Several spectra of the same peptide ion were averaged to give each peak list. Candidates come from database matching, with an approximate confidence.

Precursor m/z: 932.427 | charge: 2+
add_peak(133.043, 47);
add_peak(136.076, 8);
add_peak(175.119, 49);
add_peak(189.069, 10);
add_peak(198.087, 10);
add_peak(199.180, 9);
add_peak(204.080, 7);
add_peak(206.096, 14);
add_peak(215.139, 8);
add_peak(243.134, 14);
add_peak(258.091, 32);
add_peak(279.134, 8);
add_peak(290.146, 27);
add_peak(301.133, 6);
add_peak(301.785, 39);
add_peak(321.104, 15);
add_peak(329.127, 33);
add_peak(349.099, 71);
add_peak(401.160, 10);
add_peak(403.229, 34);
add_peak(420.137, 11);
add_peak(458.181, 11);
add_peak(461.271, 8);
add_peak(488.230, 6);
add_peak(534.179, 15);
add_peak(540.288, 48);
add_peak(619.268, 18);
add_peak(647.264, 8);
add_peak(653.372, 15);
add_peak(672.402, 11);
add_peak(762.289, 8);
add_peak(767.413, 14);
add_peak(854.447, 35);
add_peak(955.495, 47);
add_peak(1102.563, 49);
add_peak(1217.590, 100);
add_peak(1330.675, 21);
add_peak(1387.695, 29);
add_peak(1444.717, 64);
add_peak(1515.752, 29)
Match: MGC(cam)AGGIDFTSNLHLDR, 0.99
Protein match: Cytosol non-specific dipeptidase (pepD, P15288)
Location: 178-194
Stretches of unproven order: M1-G2
Labelled peaks: 133.043 (imm(C(cam))), 175.119 (y1), 189.069 (b2), 290.146 (y2), 321.104 (a3), 349.099 (b3), 403.229 (y3), 420.137 (b4), 534.179 (b6), 540.288 (y4), 619.268 (a7), 647.264 (b7), 653.372 (y5), 762.289 (b8), 767.413 (y6), 854.447 (y7), 955.495 (y8), 1102.563 (y9), 1217.590 (y10), 1330.675 (y11), 1387.695 (y12), 1444.717 (y13), 1515.752 (y14)

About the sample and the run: Material from Escherichia coli was analysed. Fragmentation = HCD.